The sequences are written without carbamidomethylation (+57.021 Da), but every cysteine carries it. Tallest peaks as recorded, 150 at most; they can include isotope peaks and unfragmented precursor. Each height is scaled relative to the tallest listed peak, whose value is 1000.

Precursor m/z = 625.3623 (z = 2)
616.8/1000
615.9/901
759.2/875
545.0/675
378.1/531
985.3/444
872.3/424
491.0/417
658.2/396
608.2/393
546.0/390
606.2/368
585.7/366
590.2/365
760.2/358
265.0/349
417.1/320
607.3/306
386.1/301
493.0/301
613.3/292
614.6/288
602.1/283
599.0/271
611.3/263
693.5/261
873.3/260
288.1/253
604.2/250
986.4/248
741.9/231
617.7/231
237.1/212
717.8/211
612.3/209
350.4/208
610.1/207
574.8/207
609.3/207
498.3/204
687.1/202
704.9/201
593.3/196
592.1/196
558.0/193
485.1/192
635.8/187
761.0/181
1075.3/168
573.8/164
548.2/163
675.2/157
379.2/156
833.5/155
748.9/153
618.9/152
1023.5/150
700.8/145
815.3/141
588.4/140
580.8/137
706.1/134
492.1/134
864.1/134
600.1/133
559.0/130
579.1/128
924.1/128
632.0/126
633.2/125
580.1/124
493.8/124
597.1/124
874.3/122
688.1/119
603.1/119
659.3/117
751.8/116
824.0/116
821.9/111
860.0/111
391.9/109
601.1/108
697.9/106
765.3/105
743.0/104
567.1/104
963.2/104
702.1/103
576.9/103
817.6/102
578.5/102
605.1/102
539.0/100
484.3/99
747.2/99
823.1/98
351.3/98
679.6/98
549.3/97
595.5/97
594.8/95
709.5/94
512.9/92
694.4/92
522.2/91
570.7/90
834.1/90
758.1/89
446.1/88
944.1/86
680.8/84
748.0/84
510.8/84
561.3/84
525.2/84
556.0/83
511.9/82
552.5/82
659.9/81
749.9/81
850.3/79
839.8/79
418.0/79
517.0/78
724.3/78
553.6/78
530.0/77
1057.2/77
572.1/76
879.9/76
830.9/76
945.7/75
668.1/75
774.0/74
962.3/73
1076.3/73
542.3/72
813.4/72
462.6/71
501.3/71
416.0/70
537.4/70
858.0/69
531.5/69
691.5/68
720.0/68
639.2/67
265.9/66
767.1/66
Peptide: TYLLTLQEIR - 0.99
Chemical formula: C57H96N14O17
Calculated monoisotopic mass: 1248.7078 Da
Mass error: +1.8 ppm
Intensity explained: 26%
Backbone bonds with an ion: 8 of 9
Measured neutral mass: 1248.710 Da
Residues the ladder does not order: T1-Y2
Explained peaks:
ion	m/z
b(2)	265.0
b(3)	378.1
b(3) 13C	379.2
y(3)	417.1
y(3) 13C	418.0
b(4)	491.0
b(4) 13C	492.1
y(8) 2+	493.0
y(4)	545.0
b(5)	592.1
y(5)	658.2
y(5) 13C	659.3
y(6)	759.2
y(6) 13C	760.2
b(7)-H2O	815.3
y(7)	872.3
y(7) 13C	873.3
b(8)	962.3
y(8)	985.3
y(8) 13C	986.4
b(9)	1075.3
b(9) 13C	1076.3

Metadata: Digestion was done with trypsin. Fragmentation technique: CID. Expect fragment mass errors of up to 0.5 m/z.